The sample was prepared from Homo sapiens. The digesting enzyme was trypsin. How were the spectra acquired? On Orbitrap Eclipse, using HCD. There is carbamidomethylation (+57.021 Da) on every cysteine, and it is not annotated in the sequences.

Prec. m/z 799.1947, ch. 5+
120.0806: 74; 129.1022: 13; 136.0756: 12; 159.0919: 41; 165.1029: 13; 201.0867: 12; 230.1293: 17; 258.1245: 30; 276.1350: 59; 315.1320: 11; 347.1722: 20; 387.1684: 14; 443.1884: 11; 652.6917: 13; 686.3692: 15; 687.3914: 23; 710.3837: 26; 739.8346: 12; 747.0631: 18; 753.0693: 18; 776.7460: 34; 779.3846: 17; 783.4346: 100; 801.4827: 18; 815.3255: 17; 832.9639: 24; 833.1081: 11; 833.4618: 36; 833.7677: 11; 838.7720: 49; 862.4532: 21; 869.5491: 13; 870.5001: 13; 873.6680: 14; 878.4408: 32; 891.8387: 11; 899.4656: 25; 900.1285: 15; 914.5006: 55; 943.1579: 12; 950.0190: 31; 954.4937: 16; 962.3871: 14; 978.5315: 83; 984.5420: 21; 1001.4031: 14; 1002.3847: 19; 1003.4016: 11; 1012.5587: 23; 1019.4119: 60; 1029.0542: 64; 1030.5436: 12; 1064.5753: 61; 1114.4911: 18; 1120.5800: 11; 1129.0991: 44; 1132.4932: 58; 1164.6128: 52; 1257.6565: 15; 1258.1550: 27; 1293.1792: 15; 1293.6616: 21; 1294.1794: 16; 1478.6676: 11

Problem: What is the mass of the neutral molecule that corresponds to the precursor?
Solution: 3990.937 Da, the result of (m/z minus 1.00728) times 5.

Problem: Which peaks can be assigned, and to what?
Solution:
  687.39 y5
  1012.56 y8 +PDL
  783.43 y13 2+
  832.96 y14 2+ +V
  914.50 y15 2+ +Y
  950.02 y16 2+ +A
  978.53 y17 2+ +G
  652.69 y17 3+
  1029.05 y18 2+ +T
  686.37 y18 3+
  1064.58 y19 2+ +A
  1129.10 y20 2+ +E
  753.07 y20 3+
  1164.61 y21 2+ +A
  776.75 y21 3+
  1257.66 y22 2+ +W
  838.77 y22 3+
  1293.18 y23 2+ +A
  862.45 y23 3+
  315.13 b3 +QDA
  443.19 b4 +Q
  815.33 b7 +QED
  962.39 b8 +F
  1019.41 b9 +G
  1132.49 b10 +I
  1478.67 b13 +FQA
  1120.58 y20-NH3 2+
  1001.40 b9-H2O
  1002.38 b9-NH3
  1114.49 b10-H2O
  201.09 int(AE)
  230.13 int(AW-CO)
  258.12 int(AW)
  276.14 int(FQ)
  347.17 int(FQA)
  387.17 int(WAE)
  120.08 immonium F
  136.08 immonium Y
  159.09 immonium W
  833.46 y14 2+ isotope
  1258.16 y22 2+ isotope

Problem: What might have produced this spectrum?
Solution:
1. QDAQQEDFGIFQAWAEATGAYVPGRDKPDLPTWKR (prob. 99%)

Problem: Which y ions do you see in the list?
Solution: y5, y8, y13, y14, y15, y16, y17, y18, y19, y20, y21, y22 and y23.

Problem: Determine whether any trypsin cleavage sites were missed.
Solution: 2 missed, following R25 and K34.